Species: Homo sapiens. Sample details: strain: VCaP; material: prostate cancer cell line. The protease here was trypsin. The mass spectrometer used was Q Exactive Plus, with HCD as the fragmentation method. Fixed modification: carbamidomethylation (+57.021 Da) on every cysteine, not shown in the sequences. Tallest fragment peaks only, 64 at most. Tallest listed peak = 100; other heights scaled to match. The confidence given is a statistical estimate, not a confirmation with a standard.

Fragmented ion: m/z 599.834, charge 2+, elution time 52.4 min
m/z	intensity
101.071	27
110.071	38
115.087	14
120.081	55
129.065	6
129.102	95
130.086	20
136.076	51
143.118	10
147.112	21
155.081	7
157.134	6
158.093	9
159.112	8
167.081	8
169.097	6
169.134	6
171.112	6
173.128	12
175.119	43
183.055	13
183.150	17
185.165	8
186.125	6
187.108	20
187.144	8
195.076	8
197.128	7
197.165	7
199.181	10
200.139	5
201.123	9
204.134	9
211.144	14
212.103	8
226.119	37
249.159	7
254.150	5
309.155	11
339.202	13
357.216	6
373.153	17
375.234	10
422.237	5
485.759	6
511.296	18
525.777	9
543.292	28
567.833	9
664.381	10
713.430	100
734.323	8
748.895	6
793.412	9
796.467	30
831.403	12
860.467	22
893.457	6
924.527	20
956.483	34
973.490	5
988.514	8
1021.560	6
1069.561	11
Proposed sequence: LPQM(ox)PQLSIR
Probability: 99%
Could also be: n/a
Cleavages seen: 6 of 9
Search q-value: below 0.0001
Organism: Homo sapiens
Precursor neutral mass: 1197.653 Da
Residues whose order the peaks leave open: P5-L7, S8-I9
Ions assigned: {"imm. Q": 101.071, "y1-NH3": 158.093, "y1": 175.119, "a2": 183.150, "b2": 211.144, "b3": 339.202, "y6^2": 357.216, "int. PQM(ox)": 373.153, "y3": 375.234, "b4-CH4SO": 422.237, "y8-H2O^2": 485.759, "y9-CH4SO^2": 511.296, "y9^2": 543.292, "precursor-CH4SO^2": 567.833, "y6": 713.430, "y7-CH4SO": 796.467, "y7": 860.467, "b8-H2O": 893.457, "y8-CH4SO": 924.527, "y8": 988.514}